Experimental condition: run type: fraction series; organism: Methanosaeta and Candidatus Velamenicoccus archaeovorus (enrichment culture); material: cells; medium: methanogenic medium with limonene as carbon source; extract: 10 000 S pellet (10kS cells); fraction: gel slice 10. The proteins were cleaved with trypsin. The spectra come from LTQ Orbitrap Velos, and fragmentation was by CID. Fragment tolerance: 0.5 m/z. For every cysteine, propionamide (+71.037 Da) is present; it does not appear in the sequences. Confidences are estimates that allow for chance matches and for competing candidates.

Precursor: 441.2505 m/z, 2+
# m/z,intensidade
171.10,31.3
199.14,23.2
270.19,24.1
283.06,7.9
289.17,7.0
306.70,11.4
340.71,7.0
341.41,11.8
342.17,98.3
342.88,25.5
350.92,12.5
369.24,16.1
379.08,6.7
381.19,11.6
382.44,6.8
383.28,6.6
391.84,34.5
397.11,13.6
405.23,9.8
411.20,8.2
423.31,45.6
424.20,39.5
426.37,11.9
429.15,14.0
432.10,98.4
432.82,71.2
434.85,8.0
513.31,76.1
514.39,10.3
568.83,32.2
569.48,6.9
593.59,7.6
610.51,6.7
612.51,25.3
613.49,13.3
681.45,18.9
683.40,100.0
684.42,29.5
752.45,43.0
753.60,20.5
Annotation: 289.17: y2, 426.37: y3, 513.31: y4, 306.70: y5²⁺, 683.40: y6, 342.17: y6²⁺, 391.84: y7²⁺, 199.14: b2, 270.19: b3, 369.24: b4, 171.10: a2, 432.10: parent-H2O²⁺, 514.39: y4+i, 684.42: y6+i
Best match: VVAVSHNR - very strong
Modifications: none | Chemical formula: C37H64N14O11 | Error: -1.6 ppm | Intensity explained: 54% | Cleavages seen: 6 of 7 | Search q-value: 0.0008 | Precursor neutral mass: 880.486 Da | Order not shown by the fragments: N7-R8